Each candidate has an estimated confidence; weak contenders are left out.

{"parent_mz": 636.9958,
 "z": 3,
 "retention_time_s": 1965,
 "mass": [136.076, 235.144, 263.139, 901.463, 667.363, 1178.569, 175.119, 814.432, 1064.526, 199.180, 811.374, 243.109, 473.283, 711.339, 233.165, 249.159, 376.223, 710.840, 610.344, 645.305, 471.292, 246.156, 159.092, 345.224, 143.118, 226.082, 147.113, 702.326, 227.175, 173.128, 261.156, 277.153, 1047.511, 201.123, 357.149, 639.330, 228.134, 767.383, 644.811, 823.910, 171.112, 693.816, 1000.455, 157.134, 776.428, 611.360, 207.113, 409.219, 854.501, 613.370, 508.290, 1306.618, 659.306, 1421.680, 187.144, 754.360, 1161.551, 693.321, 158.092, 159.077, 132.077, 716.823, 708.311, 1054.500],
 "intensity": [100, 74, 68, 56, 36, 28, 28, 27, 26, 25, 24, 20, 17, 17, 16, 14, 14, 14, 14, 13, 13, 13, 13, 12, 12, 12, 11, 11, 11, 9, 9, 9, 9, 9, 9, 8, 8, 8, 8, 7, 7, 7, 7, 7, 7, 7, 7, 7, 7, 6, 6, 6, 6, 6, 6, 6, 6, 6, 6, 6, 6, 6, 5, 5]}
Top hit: VYLINQNYSFGHQVAR
Confidence: very strong
Lower-ranked matches: none close
Modified residues: none; Theoretical neutral mass: 1907.9642 Da; Mass error: +0.7 ppm; Share of listed intensity explained: 74%; Bond coverage: 14 of 15; Stretches of unproven order: V1-Y2
Matched peaks:
  136.08 immonium Y
  143.12 int. VA-CO
  158.09 y1-NH3
  171.11 int. VA
  175.12 y1
  199.18 int. LI-CO
  227.18 int. LI
  228.13 int. IN
  235.14 a2
  243.11 int. NQ
  246.16 y2
  249.16 int. YL-CO
  263.14 b2
  277.15 int. YL
  345.22 y3
  357.15 int. NQN
  376.22 b3
  471.29 b4-H2O
  473.28 y4
  610.34 y5
  644.81 y11-H2O++
  645.31 y11-NH3++
  667.36 y6
  702.33 y12-NH3++
  710.84 y12++
  711.34 y12++ isotope
  767.38 y13++
  814.43 y7
  901.46 y8
  1064.53 y9
  1161.55 y10-NH3
  1178.57 y10
  1306.62 y11

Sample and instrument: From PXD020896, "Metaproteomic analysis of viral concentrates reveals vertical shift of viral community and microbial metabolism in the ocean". Seawater (100 L) filtered through 0.7 and 0.2 µm filters and concentrated by 10 kDa tangential flow filtration; proteins precipitated with TCA/acetone, trypsin-digested, fractionated by SCX and analysed by nano-LC on a Q Exactive using data-dependent HCD, label-free. Conditions of this sample: organism: marine metagenome; material: seawater viral concentrate; extract: exoproteins 10 kDa to 0.2 µm, TCA/acetone precipitated. Digested with trypsin. Run on Q Exactive, fragmented with HCD.